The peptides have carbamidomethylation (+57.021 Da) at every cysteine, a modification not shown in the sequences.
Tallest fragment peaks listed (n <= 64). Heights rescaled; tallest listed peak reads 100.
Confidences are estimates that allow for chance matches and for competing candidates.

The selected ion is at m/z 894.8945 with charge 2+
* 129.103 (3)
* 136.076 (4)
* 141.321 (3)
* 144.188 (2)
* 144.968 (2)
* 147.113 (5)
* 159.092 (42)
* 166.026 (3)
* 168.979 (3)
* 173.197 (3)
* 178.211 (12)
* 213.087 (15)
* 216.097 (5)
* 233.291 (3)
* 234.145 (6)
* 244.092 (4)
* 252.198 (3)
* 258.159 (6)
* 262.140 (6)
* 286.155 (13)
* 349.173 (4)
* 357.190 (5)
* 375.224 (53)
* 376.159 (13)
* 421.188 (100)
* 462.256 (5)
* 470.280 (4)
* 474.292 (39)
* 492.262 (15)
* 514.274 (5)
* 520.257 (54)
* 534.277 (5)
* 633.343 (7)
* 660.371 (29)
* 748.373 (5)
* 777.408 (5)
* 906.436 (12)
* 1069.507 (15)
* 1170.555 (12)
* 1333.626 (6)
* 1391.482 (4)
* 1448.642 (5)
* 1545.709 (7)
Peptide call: NEPDYTYETDVLDSK (prob. 99%)
Modified residues: none
Formula: C77H113N17O32
Mass error: +0.4 ppm
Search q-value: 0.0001
Protein match: Centrosome-associated zinc finger protein CP190 (LOC113503303, A0A7E5WJU0)
Location: 414-428
Organism: Trichoplusia ni
Residues the ladder does not order: N1-E2, T9-V11
Peak labels:
y1-H2O	129.103
Y immonium	136.076
y1	147.113
a2	216.097
y2	234.145
b2	244.092
y3	349.173
y4	462.256
y7	777.408
y8	906.436
y9	1069.507
y10	1170.555
y11	1333.626
y12	1448.642
y13	1545.709

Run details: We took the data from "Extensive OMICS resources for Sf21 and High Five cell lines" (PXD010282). Species in the dataset: Spodoptera frugiperda and Trichoplusia ni. Experimental condition: strain: High Five; material: cells; extract: tryptic peptides, high pH reversed-phase prefractionated; method: MaxQuant Andromeda peak list, HCD FTMS. Digested with trypsin. The peak lists were processed by MaxQuant, which moves fragments of known charge to their 1+ m/z.